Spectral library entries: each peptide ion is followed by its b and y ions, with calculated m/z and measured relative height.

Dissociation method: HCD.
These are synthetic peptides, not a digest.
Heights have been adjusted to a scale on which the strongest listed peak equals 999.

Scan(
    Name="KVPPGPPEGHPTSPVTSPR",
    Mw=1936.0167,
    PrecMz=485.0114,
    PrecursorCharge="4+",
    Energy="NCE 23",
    masses=[175.1190, 228.1707, 230.6293, 272.1717, 288.6788, 328.6899, 359.2037, 427.8911, 460.2514, 471.2562, 479.2976, 486.9160, 568.2964, 570.6251, 632.8177, 641.3329, 656.3726, 681.3441, 729.8704, 739.3936, 941.5051],
    heights=[23, 45, 45, 68, 23, 68, 114, 23, 795, 45, 659, 250, 45, 159, 250, 659, 23, 999, 45, 114, 68],
    ann=["y1", "b2", "y4^2", "y2", "b6^2", "y6^2", "y3", "b13^3", "y4", "y9^2", "b5", "y14^3", "y11^2", "y17^3", "y12^2", "b13^2", "y6", "y13^2", "y14^2", "b15^2", "y9"]
)

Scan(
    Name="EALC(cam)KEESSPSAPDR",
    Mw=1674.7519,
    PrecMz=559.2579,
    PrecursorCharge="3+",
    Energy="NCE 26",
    masses=[175.1190, 194.1030, 201.0870, 314.1711, 321.6639, 365.1799, 387.1987, 458.2358, 474.2017, 517.7266, 545.2678, 601.7860, 602.2966, 642.3206, 681.8013, 729.3526, 731.3392, 738.3434, 773.8619, 816.3846, 860.3818, 947.4139, 1034.4459],
    heights=[60, 20, 70, 20, 999, 110, 210, 130, 40, 20, 320, 60, 40, 749, 120, 70, 20, 150, 20, 70, 40, 40, 90],
    ann=["y1", "y3^2", "b2", "b3", "y6^2", "y7^2", "y3", "y4", "b4", "b9^2", "y5", "y11^2", "b5", "y6", "y12^2", "y7", "b6", "y13^2", "y14^2", "y8", "b7", "b8", "b9"]
)

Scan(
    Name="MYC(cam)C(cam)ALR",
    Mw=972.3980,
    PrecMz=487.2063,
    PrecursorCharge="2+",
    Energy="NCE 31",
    masses=[175.1190, 288.2030, 295.1111, 340.1544, 359.2401, 421.6860, 455.1417, 519.2708, 615.1724, 679.3015, 842.3647],
    heights=[230, 60, 230, 50, 120, 50, 40, 569, 20, 999, 999],
    ann=["y1", "y2", "b2", "y5^2", "y3", "y6^2", "b3", "y4", "b4", "y5", "y6"]
)

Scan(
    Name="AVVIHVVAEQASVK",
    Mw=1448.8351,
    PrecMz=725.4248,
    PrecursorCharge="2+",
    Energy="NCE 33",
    masses=[147.1128, 171.1128, 246.1812, 270.1812, 333.2133, 383.2653, 404.2504, 459.7740, 520.3242, 523.8033, 532.3090, 534.2958, 559.3218, 590.8379, 619.3926, 640.3721, 661.3515, 689.9062, 718.4610, 732.3887, 789.4981, 831.4570, 918.5407, 930.5255, 1046.5994, 1067.5844, 1117.6365, 1180.6685, 1204.6685, 1279.7368],
    heights=[310, 549, 120, 999, 180, 120, 130, 50, 500, 40, 140, 729, 20, 170, 370, 150, 140, 30, 190, 340, 80, 879, 110, 689, 70, 699, 70, 160, 20, 50],
    ann=["y1", "b2", "y2", "b3", "y3", "b4", "y4", "b9^2", "b5", "b10^2", "y5", "y10^2", "b11^2", "y11^2", "b6", "y12^2", "y6", "y13^2", "b7", "y7", "b8", "y8", "b9", "y9", "b10", "y10", "b11", "y11", "b12", "y12"]
)

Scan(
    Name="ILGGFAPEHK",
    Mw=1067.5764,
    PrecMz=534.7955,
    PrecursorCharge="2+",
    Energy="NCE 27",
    masses=[147.1128, 227.1754, 284.1717, 284.1969, 341.2183, 393.2007, 421.7114, 478.2534, 488.2867, 510.2671, 559.3239, 581.3042, 728.3726, 785.3940, 842.4155, 922.4781, 955.4996],
    heights=[30, 360, 50, 30, 20, 20, 190, 300, 10, 160, 10, 100, 50, 80, 999, 20, 120],
    ann=["y1", "b2", "y2", "b3", "b4", "y7^2", "y8^2", "y9^2", "b5", "y4", "b6", "y5", "y6", "y7", "y8", "b9", "y9"]
)

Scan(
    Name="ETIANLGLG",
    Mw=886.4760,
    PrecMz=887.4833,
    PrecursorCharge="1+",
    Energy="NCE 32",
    masses=[189.1234, 231.0975, 246.1448, 344.1816, 359.2289, 415.2187, 473.2718, 529.2617, 642.3457, 699.3672],
    heights=[200, 579, 220, 999, 260, 639, 160, 899, 939, 280],
    ann=["y2", "b2", "y3", "b3", "y4", "b4", "y5", "b5", "b6", "b7"]
)

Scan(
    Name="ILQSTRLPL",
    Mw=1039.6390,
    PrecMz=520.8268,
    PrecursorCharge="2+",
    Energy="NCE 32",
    masses=[132.1019, 227.1754, 229.1547, 342.2387, 350.2110, 355.2340, 407.7427, 455.2794, 464.2847, 498.3398, 599.3875, 686.4196, 699.4148, 812.4988, 814.4781, 927.5622],
    heights=[20, 180, 270, 20, 20, 40, 30, 10, 20, 30, 100, 669, 100, 90, 999, 170],
    ann=["y1", "b2", "y2", "y3", "b6^2", "b3", "y7^2", "b8^2", "y8^2", "y4", "y5", "y6", "b6", "b7", "y7", "y8"]
)

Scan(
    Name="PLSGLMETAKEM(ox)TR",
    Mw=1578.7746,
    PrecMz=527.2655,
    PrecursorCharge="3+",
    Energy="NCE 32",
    masses=[175.1190, 211.1441, 212.1047, 276.1666, 298.1761, 340.6734, 355.1976, 376.1920, 423.2020, 426.7158, 468.2816, 491.2371, 552.2446, 556.7574, 599.3221, 613.2994, 641.8101, 680.3396, 685.3262, 728.3647, 741.8682, 751.3767, 852.4244, 981.4670, 1112.5074],
    heights=[172, 293, 34, 34, 52, 17, 34, 34, 69, 86, 34, 86, 121, 155, 52, 69, 190, 103, 999, 17, 396, 86, 138, 86, 69],
    ann=["y1", "b2", "y3^2", "y2", "b3", "y5^2", "b4", "y6^2", "y3", "y7^2", "b5", "y8^2", "y4", "y9^2", "b6", "y10^2", "y11^2", "y5", "y12^2", "b7", "y13^2", "y6", "y7", "y8", "y9"]
)